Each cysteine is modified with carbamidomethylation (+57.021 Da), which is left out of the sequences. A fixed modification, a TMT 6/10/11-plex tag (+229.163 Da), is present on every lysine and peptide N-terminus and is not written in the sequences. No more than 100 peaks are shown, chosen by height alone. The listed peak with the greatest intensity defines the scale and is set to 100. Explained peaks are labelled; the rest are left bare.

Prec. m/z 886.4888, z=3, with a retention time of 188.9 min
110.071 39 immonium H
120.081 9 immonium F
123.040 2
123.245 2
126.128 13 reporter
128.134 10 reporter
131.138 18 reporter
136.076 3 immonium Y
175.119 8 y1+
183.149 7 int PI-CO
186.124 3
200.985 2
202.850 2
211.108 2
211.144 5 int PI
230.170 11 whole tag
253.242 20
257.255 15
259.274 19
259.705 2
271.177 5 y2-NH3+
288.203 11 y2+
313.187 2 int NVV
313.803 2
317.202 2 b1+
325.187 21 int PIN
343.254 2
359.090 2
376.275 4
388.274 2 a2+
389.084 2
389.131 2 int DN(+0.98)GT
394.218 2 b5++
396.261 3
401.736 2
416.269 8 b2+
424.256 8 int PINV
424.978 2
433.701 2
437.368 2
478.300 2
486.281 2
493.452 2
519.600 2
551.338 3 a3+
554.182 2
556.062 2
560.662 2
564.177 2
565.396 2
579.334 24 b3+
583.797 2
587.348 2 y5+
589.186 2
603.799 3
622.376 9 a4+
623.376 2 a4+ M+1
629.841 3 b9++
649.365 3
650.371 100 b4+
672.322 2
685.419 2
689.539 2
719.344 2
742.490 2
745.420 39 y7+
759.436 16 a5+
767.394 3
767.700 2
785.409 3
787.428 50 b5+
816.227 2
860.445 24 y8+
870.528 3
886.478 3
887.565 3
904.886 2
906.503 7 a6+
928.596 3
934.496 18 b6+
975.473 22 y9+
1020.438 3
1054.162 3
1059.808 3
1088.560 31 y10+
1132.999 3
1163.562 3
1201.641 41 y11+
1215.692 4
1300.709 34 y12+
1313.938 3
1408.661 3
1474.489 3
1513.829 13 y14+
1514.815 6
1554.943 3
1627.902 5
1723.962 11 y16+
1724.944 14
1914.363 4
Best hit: SVYAHFPINVVLLDN(+0.98)GTAVEIR [99%]
Chemical formula: C119[13C]4H194N29[15N]O35; Theoretical neutral mass: 2656.4427 Da; Precursor mass error: +0.7 ppm; Explained intensity: 75%; Species: Mytilus galloprovincialis

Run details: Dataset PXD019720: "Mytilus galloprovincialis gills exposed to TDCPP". The sample derives from Mytilus galloprovincialis. Recorded for this sample: run type: fraction series; material: gills; mixed conditions: control, solvent control (acetone) and TDCPP 10 µg/L at 7 and 28 days; extract: high pH reversed-phase peptide fraction; fraction: fraction 5. Proteins were cut into peptides with trypsin. Note that the instrument was LTQ Orbitrap Elite.